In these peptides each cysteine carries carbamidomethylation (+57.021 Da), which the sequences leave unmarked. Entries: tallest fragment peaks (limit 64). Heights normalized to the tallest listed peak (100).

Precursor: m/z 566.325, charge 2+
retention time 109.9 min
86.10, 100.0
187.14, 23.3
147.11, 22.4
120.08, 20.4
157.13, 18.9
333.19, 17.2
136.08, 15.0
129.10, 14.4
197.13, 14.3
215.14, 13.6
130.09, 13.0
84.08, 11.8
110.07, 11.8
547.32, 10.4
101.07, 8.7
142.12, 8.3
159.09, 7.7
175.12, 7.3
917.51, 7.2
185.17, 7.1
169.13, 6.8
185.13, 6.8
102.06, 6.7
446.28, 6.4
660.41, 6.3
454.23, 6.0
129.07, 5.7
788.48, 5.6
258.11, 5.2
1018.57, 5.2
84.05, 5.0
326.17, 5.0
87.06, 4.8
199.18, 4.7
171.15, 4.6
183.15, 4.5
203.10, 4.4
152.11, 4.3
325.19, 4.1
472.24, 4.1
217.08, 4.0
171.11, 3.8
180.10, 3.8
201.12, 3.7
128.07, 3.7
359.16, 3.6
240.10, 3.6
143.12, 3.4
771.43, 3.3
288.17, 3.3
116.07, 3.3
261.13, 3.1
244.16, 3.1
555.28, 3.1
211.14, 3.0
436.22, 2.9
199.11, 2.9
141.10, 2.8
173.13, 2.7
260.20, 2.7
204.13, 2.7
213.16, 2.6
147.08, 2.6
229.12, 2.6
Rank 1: LTEQITLWK
Posterior probability: 99%
Calculated monoisotopic mass: 1130.6336 Da; Cleavages seen: 8 of 8; Protein match: Gelsolin-like protein 1 (gsnl-1, Q21253); Position in protein: 247-255; Taxon: Caenorhabditis elegans; Observed mass: 1130.635 Da; Order taken from the database: none
Annotation: Imm-E-18 84.05, Imm-K-17 84.08, Imm-L/I 86.10, Imm-Q 101.07, Imm-E 102.06, y1-18 129.10, y1-17 130.09, y1 147.11, Imm-W 159.09, a2 187.14, b2-18 197.13, b2 215.14, int EQ-18 240.10, int EQ 258.11, b3-18 326.17, y2 333.19, int TEQ 359.16, y3 446.28, b4-18 454.23, b4 472.24, y4 547.32, y5 660.41, y6 788.48, y7 917.51, y8 1018.57

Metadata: Species in the dataset: Caenorhabditis elegans and Homo sapiens. The sample was digested using trypsin. Setup: Q Exactive HF, HCD.